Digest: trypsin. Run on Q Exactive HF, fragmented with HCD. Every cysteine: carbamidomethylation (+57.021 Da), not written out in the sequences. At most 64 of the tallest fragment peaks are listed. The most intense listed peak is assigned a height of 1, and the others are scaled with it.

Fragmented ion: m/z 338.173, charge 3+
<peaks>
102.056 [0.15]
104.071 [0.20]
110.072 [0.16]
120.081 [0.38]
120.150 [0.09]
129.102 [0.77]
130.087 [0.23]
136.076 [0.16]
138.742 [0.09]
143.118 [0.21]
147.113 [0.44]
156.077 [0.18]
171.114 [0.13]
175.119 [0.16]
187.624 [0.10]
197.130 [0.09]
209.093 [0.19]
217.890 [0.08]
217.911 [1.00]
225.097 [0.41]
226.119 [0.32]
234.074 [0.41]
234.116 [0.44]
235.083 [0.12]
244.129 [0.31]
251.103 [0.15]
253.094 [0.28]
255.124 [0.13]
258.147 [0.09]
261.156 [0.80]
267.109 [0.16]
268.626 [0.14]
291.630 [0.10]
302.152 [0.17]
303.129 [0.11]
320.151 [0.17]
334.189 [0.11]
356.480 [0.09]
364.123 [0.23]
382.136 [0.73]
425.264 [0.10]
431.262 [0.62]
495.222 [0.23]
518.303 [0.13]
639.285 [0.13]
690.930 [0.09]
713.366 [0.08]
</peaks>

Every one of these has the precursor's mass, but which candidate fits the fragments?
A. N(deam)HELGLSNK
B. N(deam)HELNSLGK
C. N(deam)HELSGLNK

C. Ion matches (b and y): 6 for A, 5 for B and 8 for C.

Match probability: 0.99
Fragment annotation: imm(E) (102.06), imm(H) (110.07), y1-H2O (129.10), y1-NH3 (130.09), int(GL-CO) (143.12), y1 (147.11), int(GL) (171.11), y3 2+ (187.62), a2 (225.10), b2-H2O (235.08), y2-NH3 (244.13), b2 (253.09), int(LSG) (258.15), y2 (261.16), int(HE) (267.11), b5 2+ (291.63), b3-H2O (364.12), b3 (382.14), y4 (431.26), b4 (495.22)